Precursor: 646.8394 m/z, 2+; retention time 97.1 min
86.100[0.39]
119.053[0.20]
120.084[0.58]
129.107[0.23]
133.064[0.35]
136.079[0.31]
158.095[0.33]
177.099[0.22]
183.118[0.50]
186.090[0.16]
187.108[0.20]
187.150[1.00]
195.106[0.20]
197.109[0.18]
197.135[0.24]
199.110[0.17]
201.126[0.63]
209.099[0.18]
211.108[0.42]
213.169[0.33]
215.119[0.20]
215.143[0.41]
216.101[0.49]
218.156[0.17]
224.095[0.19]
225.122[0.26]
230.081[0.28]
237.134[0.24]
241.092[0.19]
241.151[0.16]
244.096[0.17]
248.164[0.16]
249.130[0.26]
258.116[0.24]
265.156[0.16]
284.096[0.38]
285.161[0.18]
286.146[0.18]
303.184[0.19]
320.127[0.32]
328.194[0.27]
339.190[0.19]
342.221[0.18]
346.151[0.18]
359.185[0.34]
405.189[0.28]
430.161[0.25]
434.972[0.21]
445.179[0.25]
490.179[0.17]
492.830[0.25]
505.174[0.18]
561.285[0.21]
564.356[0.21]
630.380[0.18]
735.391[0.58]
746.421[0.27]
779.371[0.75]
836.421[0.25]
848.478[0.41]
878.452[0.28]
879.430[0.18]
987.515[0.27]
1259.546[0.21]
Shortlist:
* TLDDLGDFIAGR (strong, 90%)
PTMs: none
Chemical formula: C56H89N15O20
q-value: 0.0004
Neutral mass: 1291.664 Da
Order not shown by the fragments: T1-L2, G6-I9, A10-R12
Fragment annotation: 86.100 imm L/I, 120.084 imm F, 158.095 y1-NH3, 187.150 a2, 197.135 b2-H2O, 215.119 y2-NH3, 215.143 b2, 286.146 internal DLG, 303.184 y3, 320.127 internal GDF, 735.391 y7, 848.478 y8

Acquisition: Recorded for this sample: organism: Leptospira biflexa; strain: serovar Patoc strain Patoc 1 (Paris); fraction: gel section 9. Peptides were generated by digestion with trypsin. The experiment used Q Exactive as its mass spectrometer.